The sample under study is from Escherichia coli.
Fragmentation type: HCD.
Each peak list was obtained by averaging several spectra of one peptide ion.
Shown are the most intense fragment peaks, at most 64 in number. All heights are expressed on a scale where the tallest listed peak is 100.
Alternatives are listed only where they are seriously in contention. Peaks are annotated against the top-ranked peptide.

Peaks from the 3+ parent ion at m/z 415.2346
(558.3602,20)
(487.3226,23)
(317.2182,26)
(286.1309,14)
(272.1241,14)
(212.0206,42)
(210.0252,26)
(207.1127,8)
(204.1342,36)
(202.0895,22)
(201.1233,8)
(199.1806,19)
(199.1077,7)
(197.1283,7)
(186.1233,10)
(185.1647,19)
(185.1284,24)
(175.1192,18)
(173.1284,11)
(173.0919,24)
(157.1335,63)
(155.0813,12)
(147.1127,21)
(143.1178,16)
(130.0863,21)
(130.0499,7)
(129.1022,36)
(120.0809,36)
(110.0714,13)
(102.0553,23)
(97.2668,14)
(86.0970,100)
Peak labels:
y1 +K: 147.1127
y2 +G: 204.1342
y3 +L: 317.2182
y5 +GL: 487.3226
y6 +A: 558.3602
b2 +AI: 185.1284
y1-H2O: 129.1022
y1-NH3: 130.0863
y2-H2O: 186.1233
a2: 157.1335
int(AT-H2O): 155.0813
int(AT): 173.0919
int(AEA): 272.1241
imm(L/I): 86.0970
imm(E): 102.0553
Likeliest peptide: AIAEATEAGLLGK
Match confidence: 0.99
PTMs: none
Chemical formula: C54H94N14O19
Intensity explained: 61%
Backbone bonds with an ion: 6 of 12
Protein: NADH-quinone oxidoreductase subunit F (nuoF, P31979)
Residues whose order the peaks leave open: A1-I2, A3-E7, G9-L10